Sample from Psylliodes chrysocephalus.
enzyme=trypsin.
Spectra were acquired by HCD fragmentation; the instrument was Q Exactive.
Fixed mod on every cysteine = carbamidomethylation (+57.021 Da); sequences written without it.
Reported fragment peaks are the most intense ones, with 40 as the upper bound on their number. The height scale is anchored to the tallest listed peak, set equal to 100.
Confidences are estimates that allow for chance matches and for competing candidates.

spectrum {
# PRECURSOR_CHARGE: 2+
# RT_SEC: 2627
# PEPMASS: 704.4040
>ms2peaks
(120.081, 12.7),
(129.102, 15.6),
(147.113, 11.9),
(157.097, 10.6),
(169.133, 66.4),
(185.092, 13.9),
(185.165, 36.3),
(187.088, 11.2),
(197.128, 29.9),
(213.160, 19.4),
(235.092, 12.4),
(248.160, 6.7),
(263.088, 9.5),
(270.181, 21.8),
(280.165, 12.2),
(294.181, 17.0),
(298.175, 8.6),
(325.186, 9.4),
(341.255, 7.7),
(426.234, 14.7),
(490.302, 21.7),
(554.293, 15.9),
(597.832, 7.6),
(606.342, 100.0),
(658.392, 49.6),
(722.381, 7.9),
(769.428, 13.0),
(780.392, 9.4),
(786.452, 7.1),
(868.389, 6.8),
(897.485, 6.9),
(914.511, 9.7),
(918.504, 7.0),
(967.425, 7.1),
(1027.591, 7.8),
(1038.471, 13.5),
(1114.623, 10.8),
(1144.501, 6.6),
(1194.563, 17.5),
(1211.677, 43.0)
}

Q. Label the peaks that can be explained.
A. 120.08 is immonium F | 129.10 is y1-H2O | 147.11 is y1 | 157.10 is internal PS-CO | 169.13 is a2 | 185.09 is internal PS | 197.13 is b2 | 280.17 is internal PSL-H2O | 294.18 is b3 | 298.18 is internal PSL | 426.23 is internal PSLQ | 490.30 is y4 | 554.29 is internal PSLQQ | 597.83 is y11-NH3++ | 606.34 is y11++ | 658.39 is y6 | 769.43 is y7-NH3 | 786.45 is y7 | 897.49 is y8-NH3 | 914.51 is y8 | 918.50 is b9 | 1027.59 is y9 | 1114.62 is b11 | 1211.68 is y11

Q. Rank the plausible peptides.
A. PVPSLQQPAPVFK (near certain, 99%)